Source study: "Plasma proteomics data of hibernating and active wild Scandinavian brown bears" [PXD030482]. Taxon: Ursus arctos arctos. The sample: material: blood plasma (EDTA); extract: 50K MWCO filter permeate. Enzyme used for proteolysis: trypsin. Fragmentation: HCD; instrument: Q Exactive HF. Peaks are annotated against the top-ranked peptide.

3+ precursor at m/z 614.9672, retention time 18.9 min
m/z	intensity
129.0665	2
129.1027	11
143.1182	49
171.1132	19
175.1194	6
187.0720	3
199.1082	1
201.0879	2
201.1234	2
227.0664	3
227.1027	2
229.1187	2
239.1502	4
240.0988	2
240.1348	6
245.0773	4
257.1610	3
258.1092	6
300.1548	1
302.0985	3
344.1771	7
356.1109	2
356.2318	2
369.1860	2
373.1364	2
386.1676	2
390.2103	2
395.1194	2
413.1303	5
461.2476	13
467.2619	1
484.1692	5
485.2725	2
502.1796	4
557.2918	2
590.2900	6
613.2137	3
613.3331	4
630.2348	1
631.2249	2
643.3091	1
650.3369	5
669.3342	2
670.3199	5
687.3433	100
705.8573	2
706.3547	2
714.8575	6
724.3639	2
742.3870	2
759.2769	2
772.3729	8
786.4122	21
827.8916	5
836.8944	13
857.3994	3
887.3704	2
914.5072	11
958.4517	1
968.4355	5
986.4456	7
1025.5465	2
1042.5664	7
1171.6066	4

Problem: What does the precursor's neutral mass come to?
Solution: Neutral mass: 1841.880 Da; formula: (m/z − 1.00728) × 3.

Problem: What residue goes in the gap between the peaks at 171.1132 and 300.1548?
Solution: The two peaks differ by 129.0416; this matches glutamate (E), residue mass 129.0426.

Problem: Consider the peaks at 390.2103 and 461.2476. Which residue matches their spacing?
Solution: The step is 71.0373; alanine (A) has residue mass 71.0371 and matches it.

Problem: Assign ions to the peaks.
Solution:
175.1194	y1+ +R
390.2103	y3+ +TN
461.2476	y4+ +A
590.2900	y5+ +E
687.3433	y6+ +P
344.1771	y6++
786.4122	y7+ +V
914.5072	y8+ +K
1042.5664	y9+ +Q
1171.6066	y10+ +E
650.3369	y12++ +GA
714.8575	y13++ +E
772.3729	y14++ +D
836.8944	y15++ +E
171.1132	b2+ +AV
300.1548	b3+ +E
669.3342	y6-H2O+
670.3199	y6-NH3+
1025.5465	y9-NH3+
705.8573	y13-H2O++
827.8916	y15-H2O++
143.1182	a2+
129.0665	int GA
187.0720	int EG
199.1082	int PE-CO
201.0879	int AE
201.1234	int VE-CO
227.0664	int ED-H2O
227.1027	int PE
229.1187	int VE
240.0988	int EQ-H2O
245.0773	int ED
257.1610	int QK
258.1092	int EQ
302.0985	int DEG
356.2318	int QKV
373.1364	int DEGA
386.1676	int GAEQ
485.2725	int EQKV
706.3547	y13-H2O++ isotope

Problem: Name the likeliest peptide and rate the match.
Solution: AVEDEGAEQKVPEATNR (confidence 99%)

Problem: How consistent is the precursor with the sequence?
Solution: The calculated m/z equals 614.9658; accordingly, the error equals +2.3 ppm.

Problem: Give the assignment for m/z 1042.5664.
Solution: At m/z 1042.5664 the ion is y9+, which denotes the last 9 residues (QKVPEATNR), charge 1+.

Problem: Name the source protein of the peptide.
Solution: Antithrombin-III (SERPINC1, A0A452RZB4, Ursus americanus), residues 63 to 79.